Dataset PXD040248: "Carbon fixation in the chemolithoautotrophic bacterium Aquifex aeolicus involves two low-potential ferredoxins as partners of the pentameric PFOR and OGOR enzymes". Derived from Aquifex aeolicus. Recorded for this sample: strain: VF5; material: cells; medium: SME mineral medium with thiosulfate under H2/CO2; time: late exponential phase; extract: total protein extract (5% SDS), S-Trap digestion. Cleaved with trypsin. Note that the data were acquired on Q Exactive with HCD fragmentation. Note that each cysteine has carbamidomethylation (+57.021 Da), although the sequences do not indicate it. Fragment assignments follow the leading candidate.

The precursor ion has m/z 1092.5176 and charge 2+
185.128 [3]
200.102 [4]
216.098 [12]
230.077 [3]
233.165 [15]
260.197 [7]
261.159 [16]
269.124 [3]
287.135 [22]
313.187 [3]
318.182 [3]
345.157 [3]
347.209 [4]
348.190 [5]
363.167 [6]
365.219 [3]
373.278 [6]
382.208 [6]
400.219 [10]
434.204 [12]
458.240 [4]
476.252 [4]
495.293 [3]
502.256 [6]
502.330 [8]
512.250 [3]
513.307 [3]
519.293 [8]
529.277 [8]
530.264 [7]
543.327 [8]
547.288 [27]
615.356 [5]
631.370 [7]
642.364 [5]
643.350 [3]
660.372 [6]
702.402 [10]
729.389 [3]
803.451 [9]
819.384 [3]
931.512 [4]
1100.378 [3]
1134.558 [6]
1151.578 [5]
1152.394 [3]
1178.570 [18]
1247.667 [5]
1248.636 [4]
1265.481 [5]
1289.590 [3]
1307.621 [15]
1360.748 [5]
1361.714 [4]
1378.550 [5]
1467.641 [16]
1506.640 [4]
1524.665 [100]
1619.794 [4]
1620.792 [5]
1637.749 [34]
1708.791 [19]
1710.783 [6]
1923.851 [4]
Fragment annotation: y2 +LK = 260.197, y3 +L = 373.278, y4 +E = 502.330, y5 +E = 631.370, y6 +A = 702.402, y7 +T = 803.451, y8 +Q = 931.512, y10 +SC = 1178.570, y11 +E = 1307.621, y12 +C = 1467.641, y13 +G = 1524.665, y14 +I = 1637.749, y14 2+ = 819.384, y15 +A = 1708.791, y17 +SQ = 1923.851, b2 +LF = 261.159, b3 +S = 348.190, b4 +Q = 476.252, b5 +A = 547.288, b6 +I = 660.372, y11-H2O = 1289.590, y13-H2O = 1506.640, b4-H2O = 458.240, b5-H2O = 529.277, b5-NH3 = 530.264, b6-H2O = 642.364, b6-NH3 = 643.350, a2 = 233.165, a5 = 519.293, internal-AI = 185.128, internal-QA = 200.102, internal-SQ = 216.098, internal-SQA-H2O = 269.124, internal-SQA = 287.135, internal-QAI = 313.187, internal-FSQ-H2O = 345.157, internal-FSQ = 363.167, internal-SQAI = 400.219, internal-FSQA = 434.204
Peptide candidates:
- LFSQAIGCESCQTAEELLK	firm, 99%
Formula: C92H150N24O33S2 | Monoisotopic mass: 2183.0239 Da | Error: -1.5 ppm | Bond coverage: 15 of 18 | From protein: Glutaredoxin-like protein (gua, O66753) | Taxon: Aquifex aeolicus